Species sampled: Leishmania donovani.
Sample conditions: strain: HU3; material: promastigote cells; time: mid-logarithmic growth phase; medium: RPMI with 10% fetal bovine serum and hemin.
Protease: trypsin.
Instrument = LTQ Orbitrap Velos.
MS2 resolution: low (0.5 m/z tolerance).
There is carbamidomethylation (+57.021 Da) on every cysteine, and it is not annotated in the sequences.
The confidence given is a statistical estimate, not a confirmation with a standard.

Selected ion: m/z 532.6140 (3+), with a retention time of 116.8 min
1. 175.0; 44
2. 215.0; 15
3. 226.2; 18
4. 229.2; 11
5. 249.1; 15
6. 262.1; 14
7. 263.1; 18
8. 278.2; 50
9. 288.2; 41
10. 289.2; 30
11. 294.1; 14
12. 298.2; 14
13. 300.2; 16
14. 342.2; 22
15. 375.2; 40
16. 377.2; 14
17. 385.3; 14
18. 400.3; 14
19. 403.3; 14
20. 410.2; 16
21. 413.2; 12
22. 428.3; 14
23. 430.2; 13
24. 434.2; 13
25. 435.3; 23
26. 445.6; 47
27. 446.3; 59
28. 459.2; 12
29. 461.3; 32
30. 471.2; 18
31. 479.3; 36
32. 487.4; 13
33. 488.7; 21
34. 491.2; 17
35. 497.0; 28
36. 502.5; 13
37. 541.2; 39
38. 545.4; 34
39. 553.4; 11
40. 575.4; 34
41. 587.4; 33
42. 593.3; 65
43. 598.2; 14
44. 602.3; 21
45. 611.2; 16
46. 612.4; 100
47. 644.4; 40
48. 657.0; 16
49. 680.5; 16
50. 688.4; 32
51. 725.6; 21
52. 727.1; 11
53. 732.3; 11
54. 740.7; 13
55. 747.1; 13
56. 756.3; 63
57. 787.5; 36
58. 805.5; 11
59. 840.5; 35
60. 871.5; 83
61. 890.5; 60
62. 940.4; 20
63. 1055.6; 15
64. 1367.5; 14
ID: RGQAQALDYFAIDK (confident, 99%)
Mods: none | Molecular formula: C71H110N20O22 | Theoretical neutral mass: 1594.8104 Da | Precursor mass error: +6.1 ppm | Cleavages seen: 10 of 13 | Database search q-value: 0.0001 | Observed mass: 1594.820 Da
Peaks accounted for:
612.4 → b6+
871.5 → y7+
593.3 → y5+
756.3 → y6+
446.3 → y4+
375.2 → y3+
541.2 → b5+
840.5 → b8+
342.2 → b3+
602.3 → b11-H2O++
725.6 → b13++ or b7+
611.2 → b11++
1055.6 → y9+
385.3 → a4+
428.3 → y4-H2O+
262.1 → y2+
502.5 → b9++
413.2 → b4+